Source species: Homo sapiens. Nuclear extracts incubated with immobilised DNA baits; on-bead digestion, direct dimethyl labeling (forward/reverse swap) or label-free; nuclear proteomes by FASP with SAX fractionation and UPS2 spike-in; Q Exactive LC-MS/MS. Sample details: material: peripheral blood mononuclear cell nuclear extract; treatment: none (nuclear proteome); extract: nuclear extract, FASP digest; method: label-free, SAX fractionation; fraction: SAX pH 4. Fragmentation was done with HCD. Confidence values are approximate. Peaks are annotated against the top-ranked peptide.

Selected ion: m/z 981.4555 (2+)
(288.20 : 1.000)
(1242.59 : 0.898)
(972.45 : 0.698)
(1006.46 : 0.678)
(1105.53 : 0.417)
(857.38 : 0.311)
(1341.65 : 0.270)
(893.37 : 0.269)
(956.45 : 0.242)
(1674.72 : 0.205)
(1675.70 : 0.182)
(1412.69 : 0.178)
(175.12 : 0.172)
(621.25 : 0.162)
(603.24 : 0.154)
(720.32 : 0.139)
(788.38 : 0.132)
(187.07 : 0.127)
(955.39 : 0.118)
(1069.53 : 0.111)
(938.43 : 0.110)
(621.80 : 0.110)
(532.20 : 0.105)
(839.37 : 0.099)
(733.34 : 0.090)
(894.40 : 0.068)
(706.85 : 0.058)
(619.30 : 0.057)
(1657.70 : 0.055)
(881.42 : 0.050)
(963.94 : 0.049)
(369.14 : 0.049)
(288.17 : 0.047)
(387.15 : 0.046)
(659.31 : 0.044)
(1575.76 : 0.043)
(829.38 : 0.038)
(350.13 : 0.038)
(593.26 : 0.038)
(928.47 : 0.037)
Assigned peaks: [(288.20, "y2+"), (1242.59, "y10+"), (972.45, "precursor-H2O++"), (1006.46, "y8+"), (1105.53, "y9+"), (857.38, "b8+"), (1341.65, "y11+"), (893.37, "y7+"), (956.45, "b9+"), (1674.72, "b15+"), (1412.69, "y12+"), (175.12, "y1+"), (621.25, "b6+"), (603.24, "b6-H2O+"), (720.32, "b7+"), (788.38, "y13++"), (187.07, "internal GE"), (1069.53, "b10+"), (938.43, "b9-H2O+"), (621.80, "y10++"), (532.20, "b5-H2O+"), (839.37, "b8-H2O+"), (733.34, "y6+"), (894.40, "b16++"), (706.85, "y12++"), (619.30, "y5+"), (1657.70, "b15-NH3+"), (881.42, "y15++"), (369.14, "b4-H2O+"), (387.15, "b4+"), (1575.76, "y13+"), (829.38, "a8+"), (350.13, "internal GEY"), (593.26, "a6+")]
Shortlist:
1) EAGEYAVHVLC[+57.0215]NSEDIR (99%)
Modifications: carbamidomethylation on C11; Precursor mass error: +0.8 ppm; Explained intensity: 94%; Bonds covered: 12 of 16; Protein's organism: Homo sapiens; Order not fixed by the main ion series: E1-A2, G3-E4, S13-D15